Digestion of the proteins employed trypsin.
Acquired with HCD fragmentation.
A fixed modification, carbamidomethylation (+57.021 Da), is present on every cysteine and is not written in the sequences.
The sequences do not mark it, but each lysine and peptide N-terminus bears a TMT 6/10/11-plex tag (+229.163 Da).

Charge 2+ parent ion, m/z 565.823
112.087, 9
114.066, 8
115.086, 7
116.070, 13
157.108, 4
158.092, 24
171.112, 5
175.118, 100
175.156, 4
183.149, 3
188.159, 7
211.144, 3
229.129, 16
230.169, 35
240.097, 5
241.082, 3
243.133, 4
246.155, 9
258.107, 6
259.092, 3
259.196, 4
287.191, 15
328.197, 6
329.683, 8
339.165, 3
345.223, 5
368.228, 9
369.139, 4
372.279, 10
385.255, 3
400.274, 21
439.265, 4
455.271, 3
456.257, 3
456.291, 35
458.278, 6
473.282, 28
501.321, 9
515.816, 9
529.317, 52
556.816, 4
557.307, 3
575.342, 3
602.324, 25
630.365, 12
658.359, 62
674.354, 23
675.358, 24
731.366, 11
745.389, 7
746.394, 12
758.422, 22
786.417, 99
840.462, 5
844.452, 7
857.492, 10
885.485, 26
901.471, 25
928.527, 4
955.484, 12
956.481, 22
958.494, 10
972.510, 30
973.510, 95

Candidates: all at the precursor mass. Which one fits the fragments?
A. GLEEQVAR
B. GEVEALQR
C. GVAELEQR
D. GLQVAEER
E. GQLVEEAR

Option: A; peptide: GLEEQVAR. How many b and y ions match? 13 for A, 3 for B, 5 for C, 5 for D and 5 for E.

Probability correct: 99%
Ion assignments: 112.087 -> imm. R-NH3; 157.108 -> y1-H2O; 158.092 -> y1-NH3; 171.112 -> internal-VA; 175.118 -> y1; 229.129 -> y2-NH3; 230.169 -> intact tag; 240.097 -> internal-EQ-H2O; 241.082 -> internal-EE-H2O; 243.133 -> internal-LE; 246.155 -> y2; 258.107 -> internal-EQ; 259.092 -> internal-EE; 259.196 -> a1; 287.191 -> b1; 328.197 -> y3-NH3; 345.223 -> y3; 372.279 -> a2; 400.274 -> b2; 455.271 -> y4-H2O; 456.257 -> y4-NH3; 473.282 -> y4; 501.321 -> a3; 529.317 -> b3; 556.816 -> precursor-H2O^2; 557.307 -> precursor-NH3^2; 602.324 -> y5; 630.365 -> a4; 658.359 -> b4; 731.366 -> y6; 758.422 -> a5; 786.417 -> b5; 844.452 -> y7; 857.492 -> a6; 885.485 -> b6